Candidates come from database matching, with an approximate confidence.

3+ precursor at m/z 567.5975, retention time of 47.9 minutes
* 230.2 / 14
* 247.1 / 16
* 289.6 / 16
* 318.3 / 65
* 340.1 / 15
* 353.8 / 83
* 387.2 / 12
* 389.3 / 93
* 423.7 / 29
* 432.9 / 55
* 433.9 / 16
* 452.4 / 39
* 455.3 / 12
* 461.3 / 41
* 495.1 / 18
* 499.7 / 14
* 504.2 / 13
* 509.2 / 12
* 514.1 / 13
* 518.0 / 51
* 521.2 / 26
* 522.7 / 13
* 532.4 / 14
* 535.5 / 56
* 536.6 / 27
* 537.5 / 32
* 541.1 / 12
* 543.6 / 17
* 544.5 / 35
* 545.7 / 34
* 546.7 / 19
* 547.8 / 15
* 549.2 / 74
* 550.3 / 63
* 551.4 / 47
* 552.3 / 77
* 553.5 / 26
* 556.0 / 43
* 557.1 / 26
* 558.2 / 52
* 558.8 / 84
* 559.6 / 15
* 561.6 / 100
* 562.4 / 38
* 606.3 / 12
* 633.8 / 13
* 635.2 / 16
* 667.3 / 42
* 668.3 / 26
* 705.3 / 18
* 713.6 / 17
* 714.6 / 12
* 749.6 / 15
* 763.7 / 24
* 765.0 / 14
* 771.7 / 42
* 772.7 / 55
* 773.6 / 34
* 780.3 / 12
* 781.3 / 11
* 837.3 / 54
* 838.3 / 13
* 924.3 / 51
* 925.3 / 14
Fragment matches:
- 495.1: y3 +C[Carbamidomethyl]C[Carbamidomethyl]R
- 552.3: y4 +G
- 667.3: y5 +N[Deamidated]
- 780.3: y6 +L
- 837.3: y7 +G
- 924.3: y8 +S
- 521.2: b3 +[TMT6plex]-GPH
- 289.6: b4(2+) +G
- 635.2: b5 +G
- 318.3: b5(2+)
- 353.8: b6(2+) +A
- 389.3: b7(2+) +A
- 432.9: b8(2+) +S
- 461.3: b9(2+) +G
- 518.0: b10(2+) +L
- 553.5: y4 13C
- 838.3: y7 13C
- 925.3: y8 13C
Best match: [TMT6plex]-GPHGGAASGLN[Deamidated]GC[Carbamidomethyl]C[Carbamidomethyl]R (prob. 0.98)
Molecular formula: C64[13C]4H110N23[15N]O23S2
Mass error: -0.9 ppm
Explained intensity: 36%
Cleavages seen: 10 of 14
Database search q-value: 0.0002
From protein: Cancer/testis antigen 1 (CTAG1A, P78358)

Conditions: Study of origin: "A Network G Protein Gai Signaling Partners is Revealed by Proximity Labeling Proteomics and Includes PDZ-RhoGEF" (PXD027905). The sample is from Homo sapiens. The study used BioID2 proximity labeling in intact cells to find proteins that selectively interact with the GTP-bound (active) form of Gαi1. Biotinylated proteins from cells expressing BioID2-tagged Gαi1 constructs, including a constitutively active mutant, were compared by TMT 10-plex quantitative proteomics. All conditions are multiplexed in one pooled, fractionated sample. Cleaved with trypsin. Acquisition details: instrument Orbitrap Fusion, fragmentation CID. Fragment tolerance: 0.5 m/z.